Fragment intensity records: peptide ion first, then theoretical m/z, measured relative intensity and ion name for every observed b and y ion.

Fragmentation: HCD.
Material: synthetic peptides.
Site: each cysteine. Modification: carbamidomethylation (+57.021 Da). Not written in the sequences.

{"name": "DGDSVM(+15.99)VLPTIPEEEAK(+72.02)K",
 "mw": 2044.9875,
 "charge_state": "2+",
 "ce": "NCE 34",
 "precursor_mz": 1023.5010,
 "mz": [147.113, 173.056, 288.083, 347.229, 418.266, 474.183, 547.309, 621.218, 676.351, 720.287, 833.371, 902.447, 1015.531, 1116.578, 1213.631, 1326.715, 1425.784],
 "RelativeIntensity": [6, 3, 6, 10, 11, 8, 9, 12, 6, 7, 4, 99, 10, 4, 100, 21, 8],
 "label": ["y1+", "b2+", "b3+", "y2+", "y3+", "b5+", "y4+", "b6+", "y5+", "b7+", "b8+", "y7+", "y8+", "y9+", "y10+", "y11+", "y12+"]}

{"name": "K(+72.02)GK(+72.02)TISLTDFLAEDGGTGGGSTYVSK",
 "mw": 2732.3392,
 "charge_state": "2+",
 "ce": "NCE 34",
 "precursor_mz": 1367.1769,
 "mz": [147.113, 234.145, 258.145, 333.213, 458.261, 496.277, 559.309, 597.324, 684.356, 855.421, 1013.490, 1070.511, 1185.538, 1314.581, 1385.618, 1498.702],
 "RelativeIntensity": [8, 31, 23, 13, 100, 15, 26, 13, 10, 16, 13, 45, 20, 12, 19, 11],
 "label": ["y1+", "y2+", "b2+", "y3+", "b3+", "y4+", "b4+", "y5+", "y6+", "y9+", "y11+", "y12+", "y13+", "y14+", "y15+", "y16+"]}

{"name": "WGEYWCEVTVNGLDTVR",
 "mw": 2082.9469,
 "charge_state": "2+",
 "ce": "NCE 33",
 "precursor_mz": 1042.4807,
 "mz": [175.119, 244.108, 274.187, 373.151, 375.235, 490.262, 536.214, 603.346, 660.367, 722.293, 774.410, 873.479, 882.324, 974.527, 1011.367, 1073.595, 1110.435, 1202.638, 1362.668, 1548.748, 1711.811, 1897.875],
 "RelativeIntensity": [28, 30, 7, 58, 46, 12, 15, 3, 22, 7, 60, 33, 4, 100, 3, 61, 3, 58, 98, 47, 10, 4],
 "label": ["y1+", "b2+", "y2+", "b3+", "y3+", "y4+", "b4+", "y5+", "y6+", "b5+", "y7+", "y8+", "b6+", "y9+", "b7+", "y10+", "b8+", "y11+", "y12+", "y13+", "y14+", "y16+"]}

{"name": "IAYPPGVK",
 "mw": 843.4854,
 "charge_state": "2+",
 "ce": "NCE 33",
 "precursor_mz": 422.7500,
 "mz": [147.113, 185.128, 246.181, 249.158, 303.203, 330.689, 400.255, 497.308, 660.372, 731.409],
 "RelativeIntensity": [10, 18, 2, 5, 5, 1, 32, 100, 20, 17],
 "label": ["y1+", "b2+", "y2+", "y5++", "y3+", "y6++", "y4+", "y5+", "y6+", "y7+"]}

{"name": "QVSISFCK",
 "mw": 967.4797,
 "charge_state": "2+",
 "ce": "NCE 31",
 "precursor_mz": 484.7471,
 "mz": [147.113, 228.134, 307.143, 315.166, 371.184, 454.212, 515.282, 541.244, 654.328, 662.351, 741.360, 822.381, 840.428],
 "RelativeIntensity": [27, 11, 50, 8, 2, 26, 1, 100, 19, 1, 79, 3, 6],
 "label": ["y1+", "b2+", "y2+", "b3+", "y6++", "y3+", "b5+", "y4+", "y5+", "b6+", "y6+", "b7+", "y7+"]}

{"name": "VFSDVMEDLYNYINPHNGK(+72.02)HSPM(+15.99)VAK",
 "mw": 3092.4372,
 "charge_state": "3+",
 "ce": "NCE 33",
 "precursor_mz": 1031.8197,
 "mz": [147.113, 218.150, 247.144, 334.176, 449.203, 548.271, 561.307, 647.322, 648.339, 695.848, 785.397, 947.965, 1042.535, 1156.578, 1390.690],
 "RelativeIntensity": [10, 18, 100, 21, 77, 12, 52, 16, 37, 30, 27, 14, 19, 26, 42],
 "label": ["y1+", "y2+", "b2+", "b3+", "b4+", "b5+", "y5+", "y11++", "y6+", "y12++", "y7+", "y16++", "y9+", "y10+", "y12+"]}

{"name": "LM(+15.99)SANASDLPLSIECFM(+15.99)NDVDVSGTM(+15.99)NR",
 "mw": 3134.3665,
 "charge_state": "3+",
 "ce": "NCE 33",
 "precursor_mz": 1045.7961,
 "mz": [175.119, 261.127, 289.162, 348.159, 436.197, 533.239, 537.245, 594.266, 604.276, 681.298, 780.367, 806.335, 895.394, 919.419, 994.462, 1016.472, 1109.489, 1129.556, 1216.588, 1223.532, 1370.568],
 "RelativeIntensity": [27, 23, 15, 11, 8, 8, 9, 38, 18, 100, 38, 29, 59, 27, 33, 10, 25, 7, 8, 38, 10],
 "label": ["y1+", "b2+", "y2+", "b3+", "y3+", "b5+", "y4+", "y5+", "b6+", "y6+", "y7+", "b8+", "y8+", "b9+", "y9+", "b10+", "y10+", "b11+", "b12+", "y11+", "y12+"]}